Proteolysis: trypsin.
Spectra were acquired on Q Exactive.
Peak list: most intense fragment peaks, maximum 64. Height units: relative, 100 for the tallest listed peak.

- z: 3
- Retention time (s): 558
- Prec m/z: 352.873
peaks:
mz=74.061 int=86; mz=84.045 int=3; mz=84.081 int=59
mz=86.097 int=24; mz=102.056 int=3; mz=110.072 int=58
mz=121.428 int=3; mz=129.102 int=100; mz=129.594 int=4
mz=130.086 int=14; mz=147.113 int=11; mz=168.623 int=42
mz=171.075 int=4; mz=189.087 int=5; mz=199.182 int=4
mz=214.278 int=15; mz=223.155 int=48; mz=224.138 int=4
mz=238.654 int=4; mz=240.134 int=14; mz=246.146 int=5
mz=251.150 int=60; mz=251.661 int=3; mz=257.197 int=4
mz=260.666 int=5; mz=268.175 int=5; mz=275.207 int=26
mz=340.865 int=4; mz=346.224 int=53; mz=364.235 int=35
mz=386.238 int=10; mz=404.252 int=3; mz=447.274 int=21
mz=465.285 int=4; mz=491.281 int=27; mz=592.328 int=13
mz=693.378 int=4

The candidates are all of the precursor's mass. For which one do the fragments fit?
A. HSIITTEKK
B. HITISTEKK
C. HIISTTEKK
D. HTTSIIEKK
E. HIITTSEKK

The answer is E.

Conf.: very high
Labelled peaks:
mz,ion
74.061,y1++
84.045,E-H2O immonium
84.081,K-NH3 immonium
86.097,L/I immonium
102.056,E immonium
110.072,H immonium
129.102,y1-H2O+
129.594,y2-NH3++
130.086,y1-NH3+
147.113,y1+
171.075,internal TS-H2O
189.087,internal TS
223.155,a2+
224.138,b4-H2O++
246.146,y4++
251.150,b2+
257.197,y2-H2O+
275.207,y2+
346.224,b3-H2O+
364.235,b3+
386.238,y3-H2O+
404.252,y3+
447.274,b4-H2O+
465.285,b4+
491.281,y4+
592.328,y5+
693.378,y6+